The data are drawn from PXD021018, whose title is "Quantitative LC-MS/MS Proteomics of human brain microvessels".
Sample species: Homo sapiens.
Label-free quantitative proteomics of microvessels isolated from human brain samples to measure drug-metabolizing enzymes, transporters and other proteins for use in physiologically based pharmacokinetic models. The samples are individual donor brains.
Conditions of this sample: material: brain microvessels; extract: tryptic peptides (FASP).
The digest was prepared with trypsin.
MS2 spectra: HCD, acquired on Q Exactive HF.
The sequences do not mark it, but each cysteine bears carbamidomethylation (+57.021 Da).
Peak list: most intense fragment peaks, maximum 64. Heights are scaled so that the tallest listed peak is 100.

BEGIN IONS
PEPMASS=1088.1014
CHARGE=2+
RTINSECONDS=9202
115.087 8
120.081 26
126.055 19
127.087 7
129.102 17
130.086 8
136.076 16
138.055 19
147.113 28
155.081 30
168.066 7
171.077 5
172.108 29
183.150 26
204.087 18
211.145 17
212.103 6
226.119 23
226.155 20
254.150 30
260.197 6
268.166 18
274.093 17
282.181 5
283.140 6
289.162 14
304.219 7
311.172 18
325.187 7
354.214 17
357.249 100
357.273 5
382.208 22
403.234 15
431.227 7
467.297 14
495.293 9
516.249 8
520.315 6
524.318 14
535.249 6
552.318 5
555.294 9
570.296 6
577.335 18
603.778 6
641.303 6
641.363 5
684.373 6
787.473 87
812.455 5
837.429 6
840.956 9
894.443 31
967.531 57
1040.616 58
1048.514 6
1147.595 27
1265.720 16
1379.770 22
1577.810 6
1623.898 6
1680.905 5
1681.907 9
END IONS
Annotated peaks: y3 at 357.249 | y7 at 787.473 | y10 at 1040.616 | y20^2 at 967.531 | int PG at 155.081 | int PGV at 254.150 | y1 at 147.113 | int IP-CO at 183.150 | Imm-F at 120.081 | int PQ at 226.119 | y14 at 1379.770 | int QPGV at 382.208 | y5 at 577.335 | int PGVG at 311.172 | int GIP at 268.166 | y1-H2O at 129.102 | int IP at 211.145 | y12 at 1265.720 | Imm-Y at 136.076 | a7 at 524.318 | a6 at 467.297 | y17^2 at 840.956 | b6 at 495.293 | y17 13C at 1681.907 | int PGVGPF at 555.294 | y1-NH3 at 130.086 | int PLGY at 431.227 | int PG-CO at 127.087 | int GIPG at 325.187 | y2 at 260.197 | y16 at 1623.898 | y4 at 520.315 | int GGP at 212.103 | int GPQ at 283.140 | y16^2 at 812.455 | b7 at 552.318 | int PLGYPI at 641.363 | y17 at 1680.905
Interpretation: AGIPGVGPFGGPQPGVPLGYPIK, very strong
Formula: C104H159N25O26
Calculated mass: 2174.1888 Da
Mass error: -0.3 ppm
Intensity explained: 71%
Protein's organism: Homo sapiens